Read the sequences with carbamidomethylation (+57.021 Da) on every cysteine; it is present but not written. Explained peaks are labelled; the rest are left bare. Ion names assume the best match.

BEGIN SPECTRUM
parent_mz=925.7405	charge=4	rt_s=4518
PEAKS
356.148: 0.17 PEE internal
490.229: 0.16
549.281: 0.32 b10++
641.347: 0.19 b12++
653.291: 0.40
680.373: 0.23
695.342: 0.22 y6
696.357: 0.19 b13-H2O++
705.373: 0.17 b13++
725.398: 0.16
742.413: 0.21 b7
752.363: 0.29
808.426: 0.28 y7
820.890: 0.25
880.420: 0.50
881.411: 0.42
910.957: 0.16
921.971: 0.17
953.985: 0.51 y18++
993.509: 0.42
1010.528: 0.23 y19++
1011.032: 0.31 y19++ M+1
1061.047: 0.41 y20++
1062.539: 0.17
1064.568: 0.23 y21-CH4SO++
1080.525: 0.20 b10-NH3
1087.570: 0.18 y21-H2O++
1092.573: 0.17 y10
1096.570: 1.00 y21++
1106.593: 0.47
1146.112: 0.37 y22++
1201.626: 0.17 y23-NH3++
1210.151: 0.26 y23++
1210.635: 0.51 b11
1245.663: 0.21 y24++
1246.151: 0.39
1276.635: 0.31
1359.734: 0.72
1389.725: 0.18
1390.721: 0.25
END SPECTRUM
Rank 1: QSKPVTTPEEIAQVATISANGDKEIGNIISDAM(ox)KK
Probability correct: 90%
Chemical formula: C157H267N43O57S; Protein's organism: Homo sapiens; Observed mass: 3698.933 Da; Order not shown by the fragments: Q1-T7, P8-E10, S18-I25, G26-I28, S30-K35

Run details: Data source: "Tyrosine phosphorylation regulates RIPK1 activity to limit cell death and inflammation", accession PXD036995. Sampled organism(s): Homo sapiens. Sample details: strain: HEK293T; material: cells; genotype: overexpression of Flag-tagged human RIPK1; treatment: anti-Flag pull-down of Flag-RIPK1; extract: anti-Flag immunoprecipitate, in-gel tryptic digest. The protease used was trypsin. Fragmentation by HCD; spectra measured on Orbitrap Fusion.